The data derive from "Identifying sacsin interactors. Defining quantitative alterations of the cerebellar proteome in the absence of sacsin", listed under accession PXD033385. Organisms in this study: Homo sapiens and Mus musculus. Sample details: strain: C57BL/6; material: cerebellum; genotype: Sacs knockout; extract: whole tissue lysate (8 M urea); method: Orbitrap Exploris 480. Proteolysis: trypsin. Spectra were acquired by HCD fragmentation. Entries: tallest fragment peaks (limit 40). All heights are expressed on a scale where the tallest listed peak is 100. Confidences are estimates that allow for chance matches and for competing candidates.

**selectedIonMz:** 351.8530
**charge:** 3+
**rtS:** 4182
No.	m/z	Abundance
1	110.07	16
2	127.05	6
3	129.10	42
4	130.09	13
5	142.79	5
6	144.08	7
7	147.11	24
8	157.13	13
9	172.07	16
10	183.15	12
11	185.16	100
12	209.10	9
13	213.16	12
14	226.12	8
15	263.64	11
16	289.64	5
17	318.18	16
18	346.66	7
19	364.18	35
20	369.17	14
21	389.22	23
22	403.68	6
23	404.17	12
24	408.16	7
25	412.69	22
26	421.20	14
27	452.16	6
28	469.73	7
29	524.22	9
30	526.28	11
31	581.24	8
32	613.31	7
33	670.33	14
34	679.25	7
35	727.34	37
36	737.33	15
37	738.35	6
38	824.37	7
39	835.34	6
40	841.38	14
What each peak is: 147.11 -> y1, 318.18 -> y3, 389.22 -> y4, 526.28 -> y5, 263.64 -> y5^2+, 613.31 -> y6, 670.33 -> y7, 727.34 -> y8, 364.18 -> y8^2+, 841.38 -> y9, 421.20 -> y9^2+, 213.16 -> b2, 129.10 -> y1-H2O, 130.09 -> y1-NH3, 824.37 -> y9-NH3, 412.69 -> y9-NH3^2+, 185.16 -> a2, 144.08 -> int(NG-CO), 172.07 -> int(NG), 209.10 -> int(HA), 110.07 -> H immonium
Proposed sequence: VINGGSHAGNK, 99%
Modified residues: none | Molecular formula: C43H72N16O15 | Monoisotopic mass: 1052.5363 Da | Intensity explained: 74% | Bond coverage: 8 of 10 | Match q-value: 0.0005 | Observed mass: 1052.537 Da | Cleavage: one end was not made by the enzyme